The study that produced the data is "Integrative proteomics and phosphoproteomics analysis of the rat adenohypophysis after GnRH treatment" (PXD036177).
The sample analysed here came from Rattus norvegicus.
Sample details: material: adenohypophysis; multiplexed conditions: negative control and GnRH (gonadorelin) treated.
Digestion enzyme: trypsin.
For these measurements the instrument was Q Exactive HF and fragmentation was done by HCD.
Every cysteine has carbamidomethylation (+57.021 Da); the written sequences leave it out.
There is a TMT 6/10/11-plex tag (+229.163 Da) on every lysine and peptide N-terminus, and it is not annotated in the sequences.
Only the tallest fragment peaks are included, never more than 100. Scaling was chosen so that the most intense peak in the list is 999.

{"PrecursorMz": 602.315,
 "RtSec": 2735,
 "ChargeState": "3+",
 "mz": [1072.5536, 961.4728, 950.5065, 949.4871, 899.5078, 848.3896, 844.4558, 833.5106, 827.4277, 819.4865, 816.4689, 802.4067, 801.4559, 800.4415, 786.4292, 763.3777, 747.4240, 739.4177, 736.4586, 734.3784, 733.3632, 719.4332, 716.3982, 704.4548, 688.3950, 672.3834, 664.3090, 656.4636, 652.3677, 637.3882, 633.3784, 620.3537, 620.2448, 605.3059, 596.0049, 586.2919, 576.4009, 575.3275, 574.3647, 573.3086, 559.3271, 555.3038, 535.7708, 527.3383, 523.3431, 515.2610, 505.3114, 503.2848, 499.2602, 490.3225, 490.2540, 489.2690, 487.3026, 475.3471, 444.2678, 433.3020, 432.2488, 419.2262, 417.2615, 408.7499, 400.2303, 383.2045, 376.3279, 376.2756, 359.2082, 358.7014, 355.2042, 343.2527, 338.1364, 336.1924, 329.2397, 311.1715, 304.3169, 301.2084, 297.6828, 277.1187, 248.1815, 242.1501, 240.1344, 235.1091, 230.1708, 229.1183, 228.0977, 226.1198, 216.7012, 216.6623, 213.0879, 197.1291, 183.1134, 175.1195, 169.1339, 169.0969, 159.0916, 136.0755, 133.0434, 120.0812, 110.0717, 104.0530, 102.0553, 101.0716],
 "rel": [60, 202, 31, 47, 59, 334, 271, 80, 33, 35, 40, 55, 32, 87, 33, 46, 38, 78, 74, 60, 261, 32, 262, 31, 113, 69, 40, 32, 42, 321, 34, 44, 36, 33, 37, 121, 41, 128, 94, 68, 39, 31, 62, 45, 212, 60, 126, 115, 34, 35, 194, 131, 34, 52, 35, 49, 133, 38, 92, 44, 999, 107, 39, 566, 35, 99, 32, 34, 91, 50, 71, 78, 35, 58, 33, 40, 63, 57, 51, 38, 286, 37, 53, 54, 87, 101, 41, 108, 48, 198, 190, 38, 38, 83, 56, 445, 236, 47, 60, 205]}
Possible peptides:
1. AMGNLQIDFADPQR [0.99]
Mods: only the fixed ones
Formula: C75[13C]4H126N21[15N]O24S
Theoretical neutral mass: 1803.9141 Da
Matched intensity: 41%
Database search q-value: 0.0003
Protein's organism: Rattus norvegicus
Observed mass: 1803.923 Da
Order not fixed by the main ion series: N4-L5, P12-Q13
Peak labels: 101.0716 [Imm-Q] | 104.0530 [Imm-M] | 120.0812 [Imm-F] | 175.1195 [y1] | 230.1708 [tag ion] | 301.2084 [b1] | 383.2045 [y3-17] | 400.2303 [y3] | 432.2488 [b2] | 489.2690 [b3] | 515.2610 [y4] | 586.2919 [y5] | 716.3982 [b5] | 733.3632 [y6] | 827.4277 [b6-17] | 844.4558 [b6] | 848.3896 [y7] | 961.4728 [y8]